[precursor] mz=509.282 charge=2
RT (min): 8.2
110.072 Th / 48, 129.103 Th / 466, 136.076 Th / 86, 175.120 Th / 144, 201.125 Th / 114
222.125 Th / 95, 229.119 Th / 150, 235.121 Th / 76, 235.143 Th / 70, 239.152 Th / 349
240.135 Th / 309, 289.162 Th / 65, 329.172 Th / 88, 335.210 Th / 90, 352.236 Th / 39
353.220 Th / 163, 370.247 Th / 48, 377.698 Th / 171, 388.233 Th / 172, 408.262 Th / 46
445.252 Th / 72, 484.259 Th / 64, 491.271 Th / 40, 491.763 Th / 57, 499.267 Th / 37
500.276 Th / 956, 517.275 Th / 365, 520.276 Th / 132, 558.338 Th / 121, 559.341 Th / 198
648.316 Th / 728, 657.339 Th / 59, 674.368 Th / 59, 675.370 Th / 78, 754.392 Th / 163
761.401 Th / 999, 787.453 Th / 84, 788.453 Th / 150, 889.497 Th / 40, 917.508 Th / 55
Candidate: QKLMEVNR
Conf.: 0.99
Not ruled out: nothing close
Mods: none; Chemical formula: C42H76N14O13S; Calculated monoisotopic mass: 1016.5437 Da; Cleavages seen: 7 of 7; Species: Acididesulfobacillus acetoxydans; Measured neutral mass: 1016.549 Da; Residues the ladder does not order: none
Ion assignments: 761.401 is y6 | 500.276 is prec-H2O²⁺ | 648.316 is y5 | 517.275 is y4 | 239.152 is b2-H2O | 240.135 is b2-NH3 | 388.233 is y3 | 353.220 is b3-NH3 | 229.119 is internal EV | 175.120 is y1 | 201.125 is internal EV-CO | 445.252 is y7²⁺ | 289.162 is y2 | 484.259 is b4-NH3 | 370.247 is b3 | 889.497 is y7 | 352.236 is b3-H2O | 499.267 is y4-H2O

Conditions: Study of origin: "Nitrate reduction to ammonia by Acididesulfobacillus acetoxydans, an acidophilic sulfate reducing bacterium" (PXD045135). Biological source: Acididesulfobacillus acetoxydans. Sample details: strain: DSM 29876; material: cells; medium: anoxic basal medium with glycerol and yeast extract; time: mid-exponential phase; treatment: sulfate as electron acceptor (20 mM sulfate). The enzyme used for digestion was trypsin. Instrument: Orbitrap Exploris 480, HCD.